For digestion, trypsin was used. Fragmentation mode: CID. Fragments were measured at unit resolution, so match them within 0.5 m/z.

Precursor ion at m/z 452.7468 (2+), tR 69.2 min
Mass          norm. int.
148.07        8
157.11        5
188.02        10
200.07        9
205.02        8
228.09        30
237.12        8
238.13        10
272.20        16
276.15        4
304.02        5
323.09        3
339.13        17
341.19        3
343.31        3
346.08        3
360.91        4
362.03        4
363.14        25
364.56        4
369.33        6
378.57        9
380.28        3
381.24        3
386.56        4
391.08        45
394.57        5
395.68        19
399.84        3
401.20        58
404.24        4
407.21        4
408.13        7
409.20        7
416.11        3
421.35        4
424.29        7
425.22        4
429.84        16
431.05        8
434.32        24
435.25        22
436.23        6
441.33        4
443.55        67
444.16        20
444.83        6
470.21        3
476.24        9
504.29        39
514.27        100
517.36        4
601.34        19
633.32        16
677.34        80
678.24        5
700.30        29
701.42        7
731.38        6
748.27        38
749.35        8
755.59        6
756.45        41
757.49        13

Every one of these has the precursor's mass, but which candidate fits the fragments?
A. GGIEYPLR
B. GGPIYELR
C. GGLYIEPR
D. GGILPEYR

C

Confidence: 99%
Ions assigned: 157.11 y1-H2O | 200.07 a3 | 228.09 b3 | 272.20 y2 | 339.13 y5^2 | 391.08 b4 | 395.68 y6^2 | 401.20 y3 | 443.55 precursor-H2O^2 | 476.24 a5 | 504.29 b5 | 514.27 y4 | 633.32 b6 | 677.34 y5 | 678.24 y5 13C